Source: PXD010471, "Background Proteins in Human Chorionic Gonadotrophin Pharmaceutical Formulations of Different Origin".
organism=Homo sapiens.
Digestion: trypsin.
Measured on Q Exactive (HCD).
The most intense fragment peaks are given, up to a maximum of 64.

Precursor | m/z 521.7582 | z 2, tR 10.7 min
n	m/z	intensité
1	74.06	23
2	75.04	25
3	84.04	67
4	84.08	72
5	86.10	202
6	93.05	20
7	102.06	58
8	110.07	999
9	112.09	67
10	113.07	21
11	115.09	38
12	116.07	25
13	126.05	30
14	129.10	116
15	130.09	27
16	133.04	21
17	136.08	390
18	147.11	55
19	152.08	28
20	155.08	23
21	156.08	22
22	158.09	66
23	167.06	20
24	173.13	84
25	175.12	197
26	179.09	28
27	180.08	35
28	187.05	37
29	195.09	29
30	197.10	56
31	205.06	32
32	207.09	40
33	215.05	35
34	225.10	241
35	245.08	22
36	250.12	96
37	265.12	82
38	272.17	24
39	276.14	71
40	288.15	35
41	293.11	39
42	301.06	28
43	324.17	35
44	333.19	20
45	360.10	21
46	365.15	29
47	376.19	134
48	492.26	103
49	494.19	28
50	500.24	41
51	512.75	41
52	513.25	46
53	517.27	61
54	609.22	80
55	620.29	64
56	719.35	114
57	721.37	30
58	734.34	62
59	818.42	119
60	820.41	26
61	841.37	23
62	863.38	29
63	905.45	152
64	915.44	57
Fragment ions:
immonium H 110.07
b2 225.10
y1 175.12
y9 905.45
y8 818.42
y7 719.35
immonium R-NH3 112.09
y1-NH3 158.09
y6 620.29
y5 517.27
a2 197.10
parent-H2O²⁺ iso1 513.25
y5-NH3 500.24
parent-H2O²⁺ 512.75
b2-H2O 207.09
b3 324.17
Candidate peptides:
  HSVVCPASSR	secure, 99%
Precursor mass error: -0.7 ppm; Intensity explained: 47%; Order taken from the database: P6-S9